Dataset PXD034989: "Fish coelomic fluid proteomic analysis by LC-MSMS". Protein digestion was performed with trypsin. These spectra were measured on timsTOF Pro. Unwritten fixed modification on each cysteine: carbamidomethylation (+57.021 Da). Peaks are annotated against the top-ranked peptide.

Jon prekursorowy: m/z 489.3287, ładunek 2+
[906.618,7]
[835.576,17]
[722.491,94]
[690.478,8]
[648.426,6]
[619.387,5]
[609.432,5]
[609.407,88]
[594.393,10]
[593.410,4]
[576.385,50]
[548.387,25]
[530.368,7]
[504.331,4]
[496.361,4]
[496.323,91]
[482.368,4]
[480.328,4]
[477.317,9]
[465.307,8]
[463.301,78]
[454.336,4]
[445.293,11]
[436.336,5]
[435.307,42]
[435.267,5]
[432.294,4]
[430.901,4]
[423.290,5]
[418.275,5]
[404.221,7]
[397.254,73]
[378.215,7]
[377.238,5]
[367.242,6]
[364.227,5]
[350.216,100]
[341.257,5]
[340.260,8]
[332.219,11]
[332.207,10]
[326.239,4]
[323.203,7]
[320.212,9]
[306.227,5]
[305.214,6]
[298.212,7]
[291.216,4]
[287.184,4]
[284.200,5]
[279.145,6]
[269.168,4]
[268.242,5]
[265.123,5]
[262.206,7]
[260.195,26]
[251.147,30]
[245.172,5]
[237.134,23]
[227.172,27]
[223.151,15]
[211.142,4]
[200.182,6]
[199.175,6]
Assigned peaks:
260.195	y2
397.254	y3
496.323	y4
609.407	y5
722.491	y6
835.576	y7
906.618	y8
445.293	y8-NH3++
480.328	prec-H2O++
298.212	internal ALL
340.260	internal LLL
350.216	internal LVH
463.301	internal LLVH
Sequence: AALLLVHLK
Match probability: 99%
Modified residues: none; Formula: C47H84N12O10; Calculated monoisotopic mass: 976.6433 Da; Precursor mass error: -0.5 ppm; Explained intensity: 56%; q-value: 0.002; Neutral mass: 976.643 Da; Order taken from the database: L8-K9